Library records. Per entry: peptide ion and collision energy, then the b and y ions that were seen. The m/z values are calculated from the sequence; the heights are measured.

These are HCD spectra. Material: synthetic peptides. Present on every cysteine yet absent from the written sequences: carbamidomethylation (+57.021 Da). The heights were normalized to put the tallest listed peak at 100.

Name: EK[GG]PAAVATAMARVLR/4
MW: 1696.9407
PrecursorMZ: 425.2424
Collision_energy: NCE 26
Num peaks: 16
175.119 3 y1
306.161 1 b5++
306.517 1 y8+++
330.196 1 y9+++
372.188 5 b2
373.229 4 y6++
408.747 18 y7++
442.927 4 y13+++
459.271 52 y8++
494.790 100 y9++
540.278 3 b4
544.324 21 y10++
579.842 8 y11++
611.315 29 b5
615.361 3 y12++
710.383 7 b6

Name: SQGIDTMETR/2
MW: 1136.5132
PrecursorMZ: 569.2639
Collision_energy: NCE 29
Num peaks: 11
175.119 6 y1
216.098 43 b2
273.119 25 b3
276.167 7 y2
386.203 3 b4
405.209 7 y3
536.250 9 y4
637.297 19 y5
752.324 50 y6
865.408 12 y7
922.430 100 y8

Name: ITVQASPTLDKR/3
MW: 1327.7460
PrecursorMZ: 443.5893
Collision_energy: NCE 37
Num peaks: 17
175.119 28 y1
215.139 14 b2
266.166 1 y4++
303.214 100 y2
316.690 2 y5++
365.216 23 y6++
408.732 7 y7++
418.241 10 y3
442.266 1 b4
444.251 1 y8++
531.325 11 y4
632.373 16 y5
729.425 39 y6
798.436 2 b8
816.457 22 y7
887.495 24 y8
1015.553 6 y9

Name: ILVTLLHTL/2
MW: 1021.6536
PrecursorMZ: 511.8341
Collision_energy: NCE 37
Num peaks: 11
132.102 19 y1
227.175 100 b2
233.150 9 y2
326.244 6 b3
370.208 96 y3
427.292 11 b4
483.293 19 y4
596.377 8 y5
697.424 28 y6
796.493 29 y7
909.577 8 y8

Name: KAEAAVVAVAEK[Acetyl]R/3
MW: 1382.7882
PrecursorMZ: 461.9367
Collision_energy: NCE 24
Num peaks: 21
175.119 3 y1
273.156 11 y4++
285.666 1 b6++
322.690 15 y5++
335.200 17 b7++
345.224 12 y2
358.208 4 y6++
370.719 22 b8++
400.219 2 b4
407.743 3 y7++
420.253 5 b9++
471.256 10 b5
474.267 34 y3
545.304 100 y4
570.325 62 b6
644.373 47 y5
669.393 48 b7
715.410 38 y6
740.430 54 b8
814.478 4 y7
839.499 7 b9

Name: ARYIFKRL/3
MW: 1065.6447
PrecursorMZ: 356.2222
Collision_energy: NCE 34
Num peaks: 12
228.146 100 b2
282.187 5 y4++
288.203 10 y2
390.232 13 b6++
391.209 62 b3
416.298 24 y3
498.311 3 y7++
504.293 27 b4
563.366 76 y4
651.361 16 b5
676.450 7 y5
839.514 2 y6

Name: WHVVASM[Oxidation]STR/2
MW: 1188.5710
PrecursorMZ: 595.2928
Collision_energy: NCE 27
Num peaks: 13
175.119 2 y1
324.146 100 b2
363.199 1 y3
423.214 49 b3
502.253 50 y9++
510.234 1 y4
522.282 9 b4
593.319 5 b5
597.266 8 y5
668.303 21 y6
767.372 60 y7
866.440 91 y8
1003.499 2 y9

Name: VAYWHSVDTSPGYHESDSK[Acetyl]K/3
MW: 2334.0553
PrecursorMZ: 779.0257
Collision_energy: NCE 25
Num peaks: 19
147.113 10 y1
334.176 12 b3
404.250 15 y3
595.278 54 y10++
657.314 27 b5
689.318 16 y12++
735.352 29 y6
746.831 12 y13++
800.863 11 b14++
839.881 100 y15++
872.411 11 y7
908.411 100 y16++
908.900 47 b16++
958.442 8 b8
966.413 28 b17++
1001.451 13 y17++
1082.982 9 y18++
1146.521 9 b10
1189.548 14 y10

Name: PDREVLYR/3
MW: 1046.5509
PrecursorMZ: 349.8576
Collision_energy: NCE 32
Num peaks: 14
175.119 100 y1
185.098 8 b3++
213.087 6 b2
249.619 14 b4++
299.153 3 b5++
338.182 56 y2
369.188 11 b3
418.243 49 y6++
451.266 48 y3
475.756 95 y7++
498.231 19 b4
550.335 21 y4
597.299 14 b5
679.377 29 y5

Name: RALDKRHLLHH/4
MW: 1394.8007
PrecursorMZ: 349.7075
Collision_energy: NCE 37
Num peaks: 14
156.077 100 y1
228.146 20 b2
293.136 7 y2
293.175 2 b7+++
314.191 2 y7+++
341.230 13 b3
370.730 10 b6++
406.220 6 y3
456.257 57 b4
495.801 5 b8++
519.304 3 y4
552.343 1 b9++
584.352 4 b5
740.453 2 b6